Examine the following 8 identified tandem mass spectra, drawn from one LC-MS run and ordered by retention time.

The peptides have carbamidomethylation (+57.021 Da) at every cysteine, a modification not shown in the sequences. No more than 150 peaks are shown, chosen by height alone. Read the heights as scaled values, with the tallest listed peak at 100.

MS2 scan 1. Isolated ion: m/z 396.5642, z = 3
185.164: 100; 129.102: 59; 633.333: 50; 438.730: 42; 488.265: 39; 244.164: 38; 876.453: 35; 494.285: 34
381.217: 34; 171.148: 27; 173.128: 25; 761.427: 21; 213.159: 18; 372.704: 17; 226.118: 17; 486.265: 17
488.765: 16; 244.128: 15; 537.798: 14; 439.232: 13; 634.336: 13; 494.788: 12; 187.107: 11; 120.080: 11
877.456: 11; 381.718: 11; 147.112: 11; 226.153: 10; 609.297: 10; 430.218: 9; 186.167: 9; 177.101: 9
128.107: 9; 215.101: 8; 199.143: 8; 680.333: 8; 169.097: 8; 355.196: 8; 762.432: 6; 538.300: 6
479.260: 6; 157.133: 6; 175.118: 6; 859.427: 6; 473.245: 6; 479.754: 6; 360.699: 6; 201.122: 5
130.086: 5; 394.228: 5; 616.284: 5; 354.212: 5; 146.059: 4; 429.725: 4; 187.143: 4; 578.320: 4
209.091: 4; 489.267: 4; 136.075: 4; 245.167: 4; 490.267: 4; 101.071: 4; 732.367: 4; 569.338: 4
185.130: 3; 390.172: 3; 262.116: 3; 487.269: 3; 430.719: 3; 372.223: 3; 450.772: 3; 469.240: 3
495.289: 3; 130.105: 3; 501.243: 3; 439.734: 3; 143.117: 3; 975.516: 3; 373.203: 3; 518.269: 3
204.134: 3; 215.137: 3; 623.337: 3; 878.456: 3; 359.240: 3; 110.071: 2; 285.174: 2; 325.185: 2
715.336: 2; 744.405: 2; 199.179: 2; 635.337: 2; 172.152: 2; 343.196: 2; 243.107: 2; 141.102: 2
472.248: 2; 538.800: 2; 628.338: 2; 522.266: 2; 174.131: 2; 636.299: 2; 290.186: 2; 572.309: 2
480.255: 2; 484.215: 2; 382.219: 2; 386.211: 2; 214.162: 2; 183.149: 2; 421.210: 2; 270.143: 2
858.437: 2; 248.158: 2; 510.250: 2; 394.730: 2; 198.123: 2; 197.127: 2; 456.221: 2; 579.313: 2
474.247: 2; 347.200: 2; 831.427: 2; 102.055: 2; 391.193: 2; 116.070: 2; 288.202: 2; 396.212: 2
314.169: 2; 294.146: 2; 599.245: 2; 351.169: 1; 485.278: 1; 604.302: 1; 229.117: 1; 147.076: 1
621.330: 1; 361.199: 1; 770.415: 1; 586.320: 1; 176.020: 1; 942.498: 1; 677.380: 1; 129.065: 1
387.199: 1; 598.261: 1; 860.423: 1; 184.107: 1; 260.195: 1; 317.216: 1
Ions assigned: 147.112 y1+, 244.164 y2+, 372.223 y3+, 486.265 y4+, 633.333 y5+, 761.427 y6+, 381.217 y6++, 876.453 y7+, 438.730 y7++, 975.516 y8+, 488.265 y8++, 537.798 y9++, 213.159 b2+, 129.102 y1-H2O+, 130.086 y1-NH3+, 226.153 y2-H2O+, 354.212 y3-H2O+, 355.196 y3-NH3+, 469.240 y4-NH3+, 744.405 y6-NH3+, 372.704 y6-NH3++, 858.437 y7-H2O+, 859.427 y7-NH3+, 429.725 y7-H2O++, 430.218 y7-NH3++, 479.260 y8-H2O++, 479.754 y8-NH3++, 343.196 b6-NH3++, 185.164 a2+, 171.148 int VV-CO, 187.107 int VD-CO, 198.123 int QP-CO, 199.143 int VV, 215.101 int VD, 226.118 int QP, 243.107 int NQ, 244.128 int DK, 262.116 int FN, 314.169 int VVD, 391.193 int DKF, 490.267 int VDKF, 518.269 int KFNQ, 101.071 immonium Q, 120.080 immonium F, 130.105 y1-H2O+ isotope, 172.152 int VV-CO isotope, 186.167 a2+ isotope, 214.162 b2+ isotope, 245.167 y2+ isotope, 373.203 y6-NH3++ isotope, 381.718 y6++ isotope, 382.219 y6++ 2nd isotope, 430.719 y7-NH3++ isotope, 439.232 y7++ isotope, 439.734 y7++ 2nd isotope, 480.255 y8-NH3++ isotope, 487.269 y4+ isotope, 488.765 y8++ isotope, 489.267 y8++ 2nd isotope, 538.300 y9++ isotope, 538.800 y9++ 2nd isotope, 634.336 y5+ isotope, 635.337 y5+ 2nd isotope, 762.432 y6+ isotope, 860.423 y7-NH3+ isotope, 877.456 y7+ isotope, 878.456 y7+ 2nd isotope
Sequences that fit:
1. LVVDKFNQPK (confidence 0.99)
Precursor error: -0.2 ppm
Backbone bonds with an ion: 9 of 9

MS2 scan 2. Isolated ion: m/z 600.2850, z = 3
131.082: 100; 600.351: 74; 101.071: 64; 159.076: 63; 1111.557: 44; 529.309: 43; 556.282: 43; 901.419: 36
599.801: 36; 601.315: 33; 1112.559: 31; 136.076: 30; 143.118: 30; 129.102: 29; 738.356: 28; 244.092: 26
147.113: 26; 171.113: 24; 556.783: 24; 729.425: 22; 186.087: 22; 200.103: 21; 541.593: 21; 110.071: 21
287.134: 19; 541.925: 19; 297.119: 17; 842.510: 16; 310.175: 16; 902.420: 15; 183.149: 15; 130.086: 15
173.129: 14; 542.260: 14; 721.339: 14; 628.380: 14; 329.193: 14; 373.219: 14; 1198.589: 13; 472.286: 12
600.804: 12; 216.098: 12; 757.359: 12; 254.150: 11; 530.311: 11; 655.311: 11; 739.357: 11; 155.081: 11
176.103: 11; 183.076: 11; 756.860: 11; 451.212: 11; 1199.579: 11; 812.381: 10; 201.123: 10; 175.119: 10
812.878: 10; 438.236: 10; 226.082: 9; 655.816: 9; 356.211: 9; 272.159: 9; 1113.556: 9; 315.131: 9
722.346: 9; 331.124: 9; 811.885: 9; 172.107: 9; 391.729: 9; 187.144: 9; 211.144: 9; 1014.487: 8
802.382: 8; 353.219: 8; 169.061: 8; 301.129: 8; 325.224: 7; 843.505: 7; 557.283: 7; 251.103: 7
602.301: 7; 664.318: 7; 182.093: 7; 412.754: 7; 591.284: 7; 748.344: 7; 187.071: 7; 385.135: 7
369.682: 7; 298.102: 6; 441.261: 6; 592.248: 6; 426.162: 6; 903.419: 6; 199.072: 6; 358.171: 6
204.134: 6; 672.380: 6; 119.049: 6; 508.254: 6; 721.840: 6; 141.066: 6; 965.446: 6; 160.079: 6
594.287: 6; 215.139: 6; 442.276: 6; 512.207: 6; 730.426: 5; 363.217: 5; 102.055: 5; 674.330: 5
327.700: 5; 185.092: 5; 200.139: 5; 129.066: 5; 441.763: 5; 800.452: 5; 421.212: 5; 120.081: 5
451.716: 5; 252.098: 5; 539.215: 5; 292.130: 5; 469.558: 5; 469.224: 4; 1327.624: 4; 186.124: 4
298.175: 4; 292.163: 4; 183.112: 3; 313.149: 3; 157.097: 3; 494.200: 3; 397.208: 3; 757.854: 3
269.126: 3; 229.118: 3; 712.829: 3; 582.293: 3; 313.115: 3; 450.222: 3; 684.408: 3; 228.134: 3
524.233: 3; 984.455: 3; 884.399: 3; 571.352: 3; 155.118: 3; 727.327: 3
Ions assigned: 147.113 y1+, 310.175 y2+, 438.236 y3+, 738.356 y5+, 369.682 y5++, 901.419 y6+, 451.212 y6++, 1111.557 y8+, 556.282 y8++, 1198.589 y9+, 1327.624 y10+, 664.318 y10++, 721.339 y11++, 756.860 y12++, 159.076 b2+, 287.134 b3+, 358.171 b4+, 129.102 y1-H2O+, 130.086 y1-NH3+, 292.163 y2-H2O+, 421.212 y3-NH3+, 884.399 y6-NH3+, 591.284 y9-NH3++, 655.311 y10-H2O++, 712.829 y11-NH3++, 748.344 y12-NH3++, 811.885 y13-H2O++, 812.381 y13-NH3++, 141.066 b2-H2O+, 269.126 b3-H2O+, 131.082 a2+, 594.287 parent-H2O+++, 157.097 int SP-CO, 172.107 int AQ-CO, 183.149 int PI-CO, 185.092 int SP, 186.087 int AN, 200.103 int AQ, 211.144 int PI, 216.098 int NE-CO, 226.082 int NE-H2O, 244.092 int NE, 292.130 int YQ, 297.119 int ANE-H2O, 298.175 int SPI, 301.129 int YH, 313.115 int NES-H2O, 315.131 int ANE, 331.124 int NES, 592.248 int YHYQ, 674.330 int PIYHY, 802.382 int PIYHYQ, 101.071 immonium Q, 102.055 immonium E, 110.071 immonium H, 136.076 immonium Y, 160.079 b2+ isotope, 451.716 y6++ isotope, 556.783 y8++ isotope, 557.283 y8++ 2nd isotope, 655.816 y10-H2O++ isotope, 721.840 y11++ isotope, 722.346 y11++ 2nd isotope, 739.357 y5+ isotope, 757.359 y12++ isotope, 757.854 y12++ 2nd isotope, 812.878 y13-NH3++ isotope, 902.420 y6+ isotope, 903.419 y6+ 2nd isotope, 1112.559 y8+ isotope, 1113.556 y8+ 2nd isotope
Sequences that fit:
1. SAQANESPIYHYQYK (confidence 0.99)
Precursor error: +0.5 ppm
Backbone bonds with an ion: 11 of 14

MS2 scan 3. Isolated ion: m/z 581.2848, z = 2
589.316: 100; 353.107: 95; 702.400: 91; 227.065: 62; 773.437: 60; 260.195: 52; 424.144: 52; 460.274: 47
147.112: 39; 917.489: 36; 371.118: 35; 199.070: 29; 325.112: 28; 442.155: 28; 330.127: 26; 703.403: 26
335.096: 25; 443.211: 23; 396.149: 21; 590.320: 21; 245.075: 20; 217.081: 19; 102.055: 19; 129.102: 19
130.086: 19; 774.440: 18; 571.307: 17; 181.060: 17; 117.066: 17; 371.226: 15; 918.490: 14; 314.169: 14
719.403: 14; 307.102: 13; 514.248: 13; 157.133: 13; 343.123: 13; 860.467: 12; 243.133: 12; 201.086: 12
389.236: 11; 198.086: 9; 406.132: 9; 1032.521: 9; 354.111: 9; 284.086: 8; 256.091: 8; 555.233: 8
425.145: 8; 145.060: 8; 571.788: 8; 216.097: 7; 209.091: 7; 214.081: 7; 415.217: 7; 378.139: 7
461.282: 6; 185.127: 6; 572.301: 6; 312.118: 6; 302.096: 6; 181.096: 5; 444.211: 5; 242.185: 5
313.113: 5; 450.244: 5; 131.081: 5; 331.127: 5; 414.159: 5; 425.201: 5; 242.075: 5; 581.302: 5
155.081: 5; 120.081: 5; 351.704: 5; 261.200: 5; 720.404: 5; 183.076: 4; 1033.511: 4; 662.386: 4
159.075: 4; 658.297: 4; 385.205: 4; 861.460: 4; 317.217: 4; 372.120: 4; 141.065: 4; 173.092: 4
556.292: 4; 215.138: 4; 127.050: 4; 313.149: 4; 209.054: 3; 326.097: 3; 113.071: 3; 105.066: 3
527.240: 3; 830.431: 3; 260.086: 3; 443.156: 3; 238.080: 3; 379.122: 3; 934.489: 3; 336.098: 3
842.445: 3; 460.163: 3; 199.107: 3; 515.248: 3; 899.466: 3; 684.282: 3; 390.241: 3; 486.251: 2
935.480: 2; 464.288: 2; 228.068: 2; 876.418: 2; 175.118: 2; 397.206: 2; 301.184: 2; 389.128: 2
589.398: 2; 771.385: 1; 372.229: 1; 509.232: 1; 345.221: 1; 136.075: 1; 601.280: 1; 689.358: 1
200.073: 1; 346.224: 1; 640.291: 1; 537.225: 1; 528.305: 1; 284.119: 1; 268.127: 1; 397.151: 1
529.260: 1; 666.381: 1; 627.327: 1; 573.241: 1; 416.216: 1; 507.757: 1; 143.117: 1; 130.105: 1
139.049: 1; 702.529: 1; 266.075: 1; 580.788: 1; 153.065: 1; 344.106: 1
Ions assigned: 147.112 y1+, 260.195 y2+, 389.236 y3+, 460.274 y4+, 589.316 y5+, 702.400 y6+, 351.704 y6++, 773.437 y7+, 860.467 y8+, 917.489 y9+, 1032.521 y10+, 245.075 b2+, 302.096 b3+, 389.128 b4+, 460.163 b5+, 129.102 y1-H2O+, 130.086 y1-NH3+, 242.185 y2-H2O+, 371.226 y3-H2O+, 571.307 y5-H2O+, 450.244 y9-H2O++, 507.757 y10-H2O++, 227.065 b2-H2O+, 284.086 b3-H2O+, 371.118 b4-H2O+, 442.155 b5-H2O+, 555.233 b6-H2O+, 684.282 b7-H2O+, 102.055 a1+, 217.081 a2+, 117.066 int GS-CO, 127.050 int GS-H2O, 131.081 int SA-CO, 141.065 int SA-H2O, 145.060 int GS, 157.133 int AI-CO, 159.075 int SA, 173.092 int EA-CO, 183.076 int EA-H2O, 185.127 int AI, 198.086 int GSA-H2O, 201.086 int EA, 215.138 int IE-CO, 216.097 int GSA, 242.075 int DGS-H2O, 243.133 int IE, 260.086 int DGS, 312.118 int EAE-H2O, 314.169 int AIE, 330.127 int EAE, 385.205 int AIEA, 443.211 int IEAE, 130.105 y1-H2O+ isotope, 228.068 b2-H2O+ isotope, 261.200 y2+ isotope, 331.127 int EAE isotope, 372.120 b4-H2O+ isotope, 372.229 y3-H2O+ isotope, 390.241 y3+ isotope, 443.156 b5-H2O+ isotope, 444.211 int IEAE isotope, 461.282 y4+ isotope, 590.320 y5+ isotope, 703.403 y6+ isotope, 774.440 y7+ isotope, 918.490 y9+ isotope
Sequences that fit:
1. EDGSAIEAEIK (confidence 0.99)
Precursor error: -0.9 ppm
Backbone bonds with an ion: 10 of 10
Apparently also in the isolation window: QPSQGPTFGIK [z=2] - 313.149 b3+, 317.217 y3+, 464.288 y4+, 662.386 y6+, 719.403 y7+, 934.489 y9+

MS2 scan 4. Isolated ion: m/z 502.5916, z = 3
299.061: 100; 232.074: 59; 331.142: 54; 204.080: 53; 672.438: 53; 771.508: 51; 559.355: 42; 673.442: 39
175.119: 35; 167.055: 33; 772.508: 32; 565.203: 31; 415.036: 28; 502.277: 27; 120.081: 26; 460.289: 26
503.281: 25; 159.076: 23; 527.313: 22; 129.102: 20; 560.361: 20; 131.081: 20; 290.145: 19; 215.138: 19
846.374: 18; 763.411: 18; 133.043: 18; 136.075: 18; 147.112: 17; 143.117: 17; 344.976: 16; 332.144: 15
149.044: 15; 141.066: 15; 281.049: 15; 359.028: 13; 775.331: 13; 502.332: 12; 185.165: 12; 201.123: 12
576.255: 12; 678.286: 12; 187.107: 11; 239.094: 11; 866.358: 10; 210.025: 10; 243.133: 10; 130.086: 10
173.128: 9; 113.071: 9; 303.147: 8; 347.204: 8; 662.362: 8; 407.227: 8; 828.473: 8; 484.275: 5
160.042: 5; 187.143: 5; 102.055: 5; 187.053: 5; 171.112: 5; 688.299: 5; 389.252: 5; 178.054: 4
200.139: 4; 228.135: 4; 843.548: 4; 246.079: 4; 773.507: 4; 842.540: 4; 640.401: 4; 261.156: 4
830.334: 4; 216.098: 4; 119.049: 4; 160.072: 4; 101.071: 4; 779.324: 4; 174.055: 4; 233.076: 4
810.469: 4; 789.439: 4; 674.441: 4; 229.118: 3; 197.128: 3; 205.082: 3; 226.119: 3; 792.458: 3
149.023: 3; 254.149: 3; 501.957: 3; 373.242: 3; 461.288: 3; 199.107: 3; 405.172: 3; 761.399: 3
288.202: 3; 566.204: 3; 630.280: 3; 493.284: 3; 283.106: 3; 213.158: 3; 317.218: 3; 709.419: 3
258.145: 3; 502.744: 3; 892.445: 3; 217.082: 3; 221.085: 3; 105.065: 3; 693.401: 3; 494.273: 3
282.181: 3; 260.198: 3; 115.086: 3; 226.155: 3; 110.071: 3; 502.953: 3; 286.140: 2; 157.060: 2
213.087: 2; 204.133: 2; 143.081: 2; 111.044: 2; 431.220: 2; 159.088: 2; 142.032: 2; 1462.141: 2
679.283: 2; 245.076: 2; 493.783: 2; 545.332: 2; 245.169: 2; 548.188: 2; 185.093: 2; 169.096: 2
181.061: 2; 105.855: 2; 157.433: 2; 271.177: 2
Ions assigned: 175.119 y1+, 290.145 y2+, 405.172 y3+, 565.203 y4+, 283.106 y4++, 678.286 y5+, 779.324 y6+, 866.358 y7+, 226.155 b2+, 527.313 b5+, 640.401 b6+, 828.473 b8+, 199.107 b4-NH3++, 709.419 b7-H2O+, 810.469 b8-H2O+, 133.043 immonium C(cam), 566.204 y4+ isotope, 679.283 y5+ isotope
Sequences that fit:
1. KPTSIISTICDDR (confidence 0.90)
Precursor error: -1.7 ppm
Backbone bonds with an ion: 9 of 12

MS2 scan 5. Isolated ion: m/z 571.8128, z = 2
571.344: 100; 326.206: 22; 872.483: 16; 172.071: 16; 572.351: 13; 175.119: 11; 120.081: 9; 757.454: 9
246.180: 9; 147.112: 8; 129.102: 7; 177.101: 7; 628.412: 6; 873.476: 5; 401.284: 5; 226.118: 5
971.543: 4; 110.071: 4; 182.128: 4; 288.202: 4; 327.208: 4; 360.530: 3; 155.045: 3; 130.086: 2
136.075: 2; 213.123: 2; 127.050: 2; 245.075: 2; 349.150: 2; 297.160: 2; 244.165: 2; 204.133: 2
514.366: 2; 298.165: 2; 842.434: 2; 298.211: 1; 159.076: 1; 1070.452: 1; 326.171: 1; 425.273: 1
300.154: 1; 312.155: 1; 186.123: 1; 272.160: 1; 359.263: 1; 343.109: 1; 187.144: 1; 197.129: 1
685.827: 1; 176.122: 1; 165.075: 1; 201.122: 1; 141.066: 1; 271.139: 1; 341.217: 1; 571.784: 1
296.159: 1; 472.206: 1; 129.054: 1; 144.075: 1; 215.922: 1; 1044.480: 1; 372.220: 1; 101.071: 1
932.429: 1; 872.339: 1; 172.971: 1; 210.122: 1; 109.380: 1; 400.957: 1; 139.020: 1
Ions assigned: 175.119 y1+, 288.202 y2+, 401.284 y3+, 514.366 y4+, 628.412 y5+, 757.454 y6+, 872.483 y7+, 971.543 y8+, 172.071 b2+, 271.139 b3+, 155.045 b2-NH3+, 144.075 a2+, 341.217 int NII, 472.206 int DENI, 176.122 y1+ isotope
Sequences that fit:
1. GNVDENIILR (confidence 0.99)
Precursor error: +1.7 ppm
Backbone bonds with an ion: 8 of 9

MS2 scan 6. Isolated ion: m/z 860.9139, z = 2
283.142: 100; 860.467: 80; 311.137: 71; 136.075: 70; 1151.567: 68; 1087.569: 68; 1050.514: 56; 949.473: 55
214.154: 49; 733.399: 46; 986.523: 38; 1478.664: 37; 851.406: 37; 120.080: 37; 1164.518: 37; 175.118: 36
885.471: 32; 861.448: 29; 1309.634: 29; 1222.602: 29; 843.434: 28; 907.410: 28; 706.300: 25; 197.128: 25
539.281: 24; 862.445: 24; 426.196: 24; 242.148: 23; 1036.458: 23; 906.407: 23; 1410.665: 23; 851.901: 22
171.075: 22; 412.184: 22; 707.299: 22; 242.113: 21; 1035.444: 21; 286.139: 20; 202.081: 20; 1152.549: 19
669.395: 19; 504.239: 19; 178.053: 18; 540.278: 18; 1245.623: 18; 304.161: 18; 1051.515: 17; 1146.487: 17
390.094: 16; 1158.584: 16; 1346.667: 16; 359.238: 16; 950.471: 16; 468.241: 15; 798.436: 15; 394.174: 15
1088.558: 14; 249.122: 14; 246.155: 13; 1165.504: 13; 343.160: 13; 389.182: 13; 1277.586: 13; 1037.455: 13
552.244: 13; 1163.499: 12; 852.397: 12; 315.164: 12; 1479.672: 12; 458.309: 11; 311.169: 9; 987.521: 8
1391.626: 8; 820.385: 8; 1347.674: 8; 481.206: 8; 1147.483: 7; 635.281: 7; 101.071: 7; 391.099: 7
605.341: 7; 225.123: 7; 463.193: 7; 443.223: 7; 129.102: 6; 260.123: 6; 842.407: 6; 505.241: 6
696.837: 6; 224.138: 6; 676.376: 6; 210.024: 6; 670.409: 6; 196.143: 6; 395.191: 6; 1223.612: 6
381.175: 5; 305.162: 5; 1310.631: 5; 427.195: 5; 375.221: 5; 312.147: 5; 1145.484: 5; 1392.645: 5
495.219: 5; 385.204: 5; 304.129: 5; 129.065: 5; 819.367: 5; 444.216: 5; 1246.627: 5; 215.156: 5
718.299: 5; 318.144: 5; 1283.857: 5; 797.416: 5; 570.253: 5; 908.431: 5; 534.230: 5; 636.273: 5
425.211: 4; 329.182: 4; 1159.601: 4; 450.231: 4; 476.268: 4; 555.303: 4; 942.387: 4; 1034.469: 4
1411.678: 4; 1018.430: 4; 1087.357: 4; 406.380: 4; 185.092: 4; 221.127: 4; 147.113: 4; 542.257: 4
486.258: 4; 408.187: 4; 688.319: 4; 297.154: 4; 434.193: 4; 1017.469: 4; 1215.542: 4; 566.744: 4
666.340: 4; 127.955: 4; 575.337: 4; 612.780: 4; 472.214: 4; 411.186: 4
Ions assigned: 175.118 y1+, 246.155 y2+, 359.238 y3+, 458.309 y4+, 605.341 y5+, 676.376 y6+, 733.399 y7+, 949.473 y9+, 1050.514 y10+, 1151.567 y11+, 1222.602 y12+, 1309.634 y13+, 311.137 b2+, 412.184 b3+, 570.253 b5+, 885.471 y9-CH4SO+, 986.523 y10-CH4SO+, 1087.569 y11-CH4SO+, 696.837 y14-H2O++, 394.174 b3-H2O+, 481.206 b4-H2O+, 552.244 b5-H2O+, 283.142 a2+, 542.257 a5+, 242.113 int TSA-H2O, 260.123 int TSA, 318.144 int AM(ox)V, 120.080 immonium F, 136.075 immonium Y, 950.471 y9+ isotope, 987.521 y10-CH4SO+ isotope, 1051.515 y10+ isotope, 1223.612 y12+ isotope, 1310.631 y13+ isotope
Sequences that fit:
1. YFTSATTSEGAM(ox)VLAR (confidence 0.99)
Precursor error: -0.3 ppm
Backbone bonds with an ion: 13 of 15

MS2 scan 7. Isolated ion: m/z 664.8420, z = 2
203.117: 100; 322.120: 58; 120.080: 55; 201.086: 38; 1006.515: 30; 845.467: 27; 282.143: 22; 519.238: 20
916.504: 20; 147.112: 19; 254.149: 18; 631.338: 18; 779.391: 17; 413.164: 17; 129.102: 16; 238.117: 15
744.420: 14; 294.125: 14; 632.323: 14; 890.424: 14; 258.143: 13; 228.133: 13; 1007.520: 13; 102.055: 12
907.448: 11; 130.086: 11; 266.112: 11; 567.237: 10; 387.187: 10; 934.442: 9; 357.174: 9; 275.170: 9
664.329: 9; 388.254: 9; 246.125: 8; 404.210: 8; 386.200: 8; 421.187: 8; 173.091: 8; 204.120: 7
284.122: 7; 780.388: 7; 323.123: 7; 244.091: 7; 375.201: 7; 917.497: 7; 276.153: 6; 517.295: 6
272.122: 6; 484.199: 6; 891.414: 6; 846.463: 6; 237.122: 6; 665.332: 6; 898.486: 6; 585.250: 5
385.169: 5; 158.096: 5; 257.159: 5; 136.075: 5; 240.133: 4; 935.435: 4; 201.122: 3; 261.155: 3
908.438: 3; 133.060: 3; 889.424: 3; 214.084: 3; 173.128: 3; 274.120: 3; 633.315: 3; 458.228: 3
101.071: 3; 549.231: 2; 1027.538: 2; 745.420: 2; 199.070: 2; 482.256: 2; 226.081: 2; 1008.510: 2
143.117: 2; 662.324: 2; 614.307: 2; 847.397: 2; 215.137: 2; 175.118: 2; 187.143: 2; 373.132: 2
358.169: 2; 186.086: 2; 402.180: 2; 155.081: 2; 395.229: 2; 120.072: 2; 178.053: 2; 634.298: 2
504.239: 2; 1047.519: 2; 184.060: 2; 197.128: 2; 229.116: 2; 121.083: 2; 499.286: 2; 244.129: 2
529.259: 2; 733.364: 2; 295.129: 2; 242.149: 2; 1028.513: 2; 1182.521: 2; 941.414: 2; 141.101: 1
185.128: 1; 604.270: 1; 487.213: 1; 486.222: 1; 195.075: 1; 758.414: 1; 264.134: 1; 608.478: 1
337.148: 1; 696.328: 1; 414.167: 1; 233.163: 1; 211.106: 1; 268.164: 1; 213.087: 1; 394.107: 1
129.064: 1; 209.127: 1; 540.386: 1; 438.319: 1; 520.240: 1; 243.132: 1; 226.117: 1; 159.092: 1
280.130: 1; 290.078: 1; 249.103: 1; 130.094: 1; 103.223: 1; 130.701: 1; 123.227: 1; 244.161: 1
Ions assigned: 147.112 y1+, 275.170 y2+, 388.254 y3+, 517.295 y4+, 631.338 y5+, 744.420 y6+, 845.467 y7+, 916.504 y8+, 213.087 b2+, 284.122 b3+, 413.164 b4+, 484.199 b5+, 585.250 b6+, 941.414 b9+, 129.102 y1-H2O+, 130.086 y1-NH3+, 257.159 y2-H2O+, 258.143 y2-NH3+, 499.286 y4-H2O+, 614.307 y5-NH3+, 898.486 y8-H2O+, 1027.538 y9-H2O+, 1028.513 y9-NH3+, 195.075 b2-H2O+, 266.112 b3-H2O+, 567.237 b6-H2O+, 385.169 a4+, 272.122 int AEA, 357.174 int LNE, 101.071 immonium Q, 102.055 immonium E, 414.167 b4+ isotope, 745.420 y6+ isotope
Sequences that fit:
1. (pyro)-QTAEATLNELQK (confidence 0.90)
Precursor error: +5.6 ppm
Backbone bonds with an ion: 10 of 11

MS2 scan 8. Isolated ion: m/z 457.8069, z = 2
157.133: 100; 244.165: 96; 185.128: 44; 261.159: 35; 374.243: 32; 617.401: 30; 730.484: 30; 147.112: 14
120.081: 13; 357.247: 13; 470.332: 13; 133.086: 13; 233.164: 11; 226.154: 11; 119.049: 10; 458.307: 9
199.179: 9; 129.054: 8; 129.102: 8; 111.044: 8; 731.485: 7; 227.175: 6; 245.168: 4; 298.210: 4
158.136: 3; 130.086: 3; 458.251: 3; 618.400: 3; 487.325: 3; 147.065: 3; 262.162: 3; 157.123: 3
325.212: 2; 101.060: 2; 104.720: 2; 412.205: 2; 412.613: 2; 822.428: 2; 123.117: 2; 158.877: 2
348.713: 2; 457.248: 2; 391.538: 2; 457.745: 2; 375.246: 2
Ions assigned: 147.112 y1+, 244.165 y2+, 357.247 y3+, 470.332 y4+, 617.401 y5+, 730.484 y6+, 185.128 b2+, 298.210 b3+, 129.102 y1-H2O+, 130.086 y1-NH3+, 226.154 y2-H2O+, 157.133 a2+, 199.179 int LL-CO, 227.175 int LL, 233.164 int LF-CO, 261.159 int LF, 374.243 int LLF, 487.325 int LLFL, 120.081 immonium F, 158.136 a2+ isotope, 245.168 y2+ isotope, 262.162 int LF isotope, 375.246 int LLF isotope, 618.400 y5+ isotope, 731.485 y6+ isotope
Sequences that fit:
1. ALLFLLPK (confidence 0.99)
Precursor error: -0.9 ppm
Backbone bonds with an ion: 6 of 7

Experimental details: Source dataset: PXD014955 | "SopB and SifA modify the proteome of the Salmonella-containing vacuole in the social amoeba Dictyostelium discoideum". Species listed for the study: Dictyostelium discoideum and Salmonella enterica subsp. enterica serovar Typhimurium str. 14028S. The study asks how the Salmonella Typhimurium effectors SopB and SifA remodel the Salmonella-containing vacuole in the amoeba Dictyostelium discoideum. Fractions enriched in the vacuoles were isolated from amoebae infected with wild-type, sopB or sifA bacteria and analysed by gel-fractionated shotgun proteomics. Vacuole-enriched fractions run on NuPAGE 4-12% gel, each lane cut into 10 slices, reduced, alkylated, in-gel trypsin digestion, C18 desalting; nano-LC (EASY-nLC 1000, 15 cm C18, 30 min gradient) on Q Exactive Plus, DDA top-10 HCD. Recorded for this sample: fraction: gel slice 4. Enzymatic digestion was performed using trypsin. Fragmentation was carried out by HCD.